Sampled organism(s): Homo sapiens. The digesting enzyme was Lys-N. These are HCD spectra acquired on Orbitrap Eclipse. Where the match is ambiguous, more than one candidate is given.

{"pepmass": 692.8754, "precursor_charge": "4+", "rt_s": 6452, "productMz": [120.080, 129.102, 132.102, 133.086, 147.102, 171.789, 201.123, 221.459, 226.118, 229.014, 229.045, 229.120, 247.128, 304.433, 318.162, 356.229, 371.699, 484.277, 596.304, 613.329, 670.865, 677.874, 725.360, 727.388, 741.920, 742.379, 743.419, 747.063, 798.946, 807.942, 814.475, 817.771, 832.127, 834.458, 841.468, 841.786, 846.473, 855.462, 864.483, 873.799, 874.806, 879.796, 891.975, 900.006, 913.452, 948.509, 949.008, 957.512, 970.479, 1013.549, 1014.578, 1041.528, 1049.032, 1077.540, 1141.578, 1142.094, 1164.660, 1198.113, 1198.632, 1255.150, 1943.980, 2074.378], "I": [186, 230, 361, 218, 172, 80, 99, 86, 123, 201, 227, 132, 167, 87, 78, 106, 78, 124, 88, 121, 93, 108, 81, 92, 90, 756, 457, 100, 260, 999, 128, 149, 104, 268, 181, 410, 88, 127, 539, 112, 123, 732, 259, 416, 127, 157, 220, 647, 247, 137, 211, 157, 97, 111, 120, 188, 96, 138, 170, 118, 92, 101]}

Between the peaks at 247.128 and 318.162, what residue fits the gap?
They sit 71.034 apart, and that matches alanine (A) (residue mass 71.037).

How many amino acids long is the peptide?
Length: 24 residues.

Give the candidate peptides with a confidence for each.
{"KNLQEEIDALESRVESIQRVLADL": "almost certain"}

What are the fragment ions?
y1	132.102
y2	247.128
y3	318.162
y7	814.475
y9	1014.578
y13^2	743.419
y14^2	807.942
y15^2	864.483
y16^2	900.006
y17^2	957.512
b3	356.229
b5	613.329
b6	742.379
b7	855.462
b8	970.479
b9	1041.528
b19^3	747.063
b21^3	817.771
b22^3	841.468
b23^3	879.796
y2-18	229.120
y14-18^2	798.946
y17-18^2	948.509
y17-17^2	949.008
y21-18^2	1198.113
y21-17^2	1198.632
y22-17^2	1255.150
b2-17	226.118
b5-17	596.304
int(SI)	201.123

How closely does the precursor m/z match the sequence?
The calculated m/z equals 692.8752; accordingly, the error equals +0.3 ppm.

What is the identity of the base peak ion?
At m/z 807.942 the ion is y14^2, which denotes the last 14 residues (ESRVESIQRVLADL), charge 2+.